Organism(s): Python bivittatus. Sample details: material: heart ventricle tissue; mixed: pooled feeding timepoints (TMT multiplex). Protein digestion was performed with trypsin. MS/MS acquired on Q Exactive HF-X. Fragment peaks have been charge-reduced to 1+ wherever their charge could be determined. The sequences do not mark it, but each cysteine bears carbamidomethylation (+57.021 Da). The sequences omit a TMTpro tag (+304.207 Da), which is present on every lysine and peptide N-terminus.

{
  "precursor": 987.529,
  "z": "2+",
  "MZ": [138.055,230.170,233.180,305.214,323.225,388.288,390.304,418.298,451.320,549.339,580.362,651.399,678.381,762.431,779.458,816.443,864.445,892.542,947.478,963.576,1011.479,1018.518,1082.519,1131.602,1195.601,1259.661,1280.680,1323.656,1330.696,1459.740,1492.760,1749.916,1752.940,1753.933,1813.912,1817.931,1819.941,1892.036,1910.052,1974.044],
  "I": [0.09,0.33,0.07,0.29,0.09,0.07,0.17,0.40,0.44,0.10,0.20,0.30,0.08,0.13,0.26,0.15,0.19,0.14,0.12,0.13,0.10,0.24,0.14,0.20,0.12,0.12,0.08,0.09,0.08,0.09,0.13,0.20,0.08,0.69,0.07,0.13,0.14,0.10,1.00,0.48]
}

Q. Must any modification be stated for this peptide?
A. Yes, it has oxidation on M6.

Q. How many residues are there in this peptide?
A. 12 residues in total.

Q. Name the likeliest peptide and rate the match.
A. LMEADM(+15.99)AIQAEK
ID confidence: 99%

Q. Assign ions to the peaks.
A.
451.320 → y1 +K
580.362 → y2 +E
651.399 → y3 +A
779.458 → y4 +Q
892.542 → y5 +I
963.576 → y6 +A
418.298 → b1 +L
549.339 → b2 +M
678.381 → b3 +E
864.445 → b5 +AD
1011.479 → b6 +M(+15.99)
1082.519 → b7 +A
1195.601 → b8 +I
1323.656 → b9 +Q
762.431 → y4-NH3
1492.760 → y11-CH4SO
947.478 → b6-CH4SO
1018.518 → b7-CH4SO
1131.602 → b8-CH4SO
1259.661 → b9-CH4SO
1330.696 → b10-CH4SO
1459.740 → b11-CH4SO
390.304 → a1
1974.044 → parent
305.214 → whole tag

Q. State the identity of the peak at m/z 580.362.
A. m/z 580.362 is assigned as y2, that is, the last 2 residues (EK), charge 1+.